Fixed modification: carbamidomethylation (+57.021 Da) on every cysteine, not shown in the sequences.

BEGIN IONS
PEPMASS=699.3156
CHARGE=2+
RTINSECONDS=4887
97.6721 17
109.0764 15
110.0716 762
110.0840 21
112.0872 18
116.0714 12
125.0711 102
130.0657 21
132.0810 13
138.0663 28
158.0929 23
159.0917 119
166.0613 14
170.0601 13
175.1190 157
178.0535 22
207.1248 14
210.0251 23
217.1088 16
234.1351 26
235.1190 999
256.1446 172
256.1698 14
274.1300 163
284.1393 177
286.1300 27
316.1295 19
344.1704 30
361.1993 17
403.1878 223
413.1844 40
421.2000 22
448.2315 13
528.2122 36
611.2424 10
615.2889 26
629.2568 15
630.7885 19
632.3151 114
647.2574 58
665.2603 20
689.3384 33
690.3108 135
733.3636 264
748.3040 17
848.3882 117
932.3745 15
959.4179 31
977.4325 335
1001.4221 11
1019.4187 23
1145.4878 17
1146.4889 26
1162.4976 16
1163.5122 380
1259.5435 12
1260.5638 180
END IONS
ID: HPWEDTPSSWR
Posterior probability: 0.99
Could also be: none found
Formula: C63H84N18O19
Error: +0.5 ppm
Matched intensity: 87%
Cleavages seen: 9 of 10
Species: Leishmania tarentolae
Precursor neutral mass: 1396.617 Da
Residues the ladder does not order: P7-S8
Assigned peaks:
* 110.0716 = Imm-H
* 112.0872 = Imm-R-NH3
* 158.0929 = y1-NH3
* 159.0917 = Imm-W
* 175.1190 = y1
* 207.1248 = a2
* 217.1088 = b2-H2O
* 235.1190 = b2
* 256.1446 = internal PW-CO
* 284.1393 = internal PW
* 316.1295 = internal WE
* 344.1704 = y2-NH3
* 361.1993 = y2
* 403.1878 = b3-H2O
* 413.1844 = internal PWE
* 421.2000 = b3
* 448.2315 = y3
* 528.2122 = internal PWED
* 615.2889 = y5-NH3
* 629.2568 = internal PWEDT
* 630.7885 = y10²⁺
* 632.3151 = y5
* 647.2574 = b5-H2O
* 690.3108 = parent-H2O²⁺
* 733.3636 = y6
* 748.3040 = b6-H2O
* 848.3882 = y7
* 959.4179 = y8-H2O
* 977.4325 = y8
* 1019.4187 = b9-H2O
* 1146.4889 = y9-NH3
* 1163.5122 = y9
* 1260.5638 = y10

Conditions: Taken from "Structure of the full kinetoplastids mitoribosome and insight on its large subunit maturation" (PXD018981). Species listed for the study: Leishmania tarentolae and Trypanosoma cruzi cruzi. The proteins were cleaved with trypsin. The spectra were recorded on Q Exactive.